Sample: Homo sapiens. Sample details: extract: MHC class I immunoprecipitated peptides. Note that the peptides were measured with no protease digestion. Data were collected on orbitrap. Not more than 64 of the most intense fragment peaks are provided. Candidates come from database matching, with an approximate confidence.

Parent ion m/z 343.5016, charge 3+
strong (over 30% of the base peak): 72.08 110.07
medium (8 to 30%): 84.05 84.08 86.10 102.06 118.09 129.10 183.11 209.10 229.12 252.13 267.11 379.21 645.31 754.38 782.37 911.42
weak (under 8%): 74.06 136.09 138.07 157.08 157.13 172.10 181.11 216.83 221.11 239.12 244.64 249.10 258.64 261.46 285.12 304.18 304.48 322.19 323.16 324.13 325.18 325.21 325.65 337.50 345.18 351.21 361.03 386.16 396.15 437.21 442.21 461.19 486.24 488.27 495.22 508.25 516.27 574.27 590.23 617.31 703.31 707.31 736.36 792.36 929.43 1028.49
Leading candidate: HAIGHEHEV
Confidence in the match: 99%
Molecular formula: C44H65N15O14
Calculated mass: 1027.4835 Da
Explained intensity: 77%
Bond coverage: 7 of 8
Protein match: CDAN1-interacting nuclease 1 (CDIN1, Q9Y2V0)
Position in protein: 159-167
Observed mass: 1027.483 Da
Annotated peaks: 118.09 y1 | 325.65 y5²⁺ | 707.31 y6 | 209.10 b2 | 322.19 b3 | 379.21 b4 | 516.27 b5 | 258.64 b5²⁺ | 645.31 b6 | 323.16 b6²⁺ | 782.37 b7 | 911.42 b8 | 229.12 y2-H2O | 495.22 y4-H2O | 437.21 y8-H2O²⁺ | 304.18 b3-H2O | 181.11 a2 | 351.21 a4 | 488.27 a5 | 754.38 a7 | 337.50 p-H2O³⁺ | 1028.49 p | 239.12 internal-HE-CO | 249.10 internal-HE-H2O | 267.11 internal-HE | 324.13 internal-GHE | 396.15 internal-EHE | 461.19 internal-GHEH | 72.08 imm V | 84.05 imm E-H2O | 86.10 imm L/I | 102.06 imm E | 110.07 imm H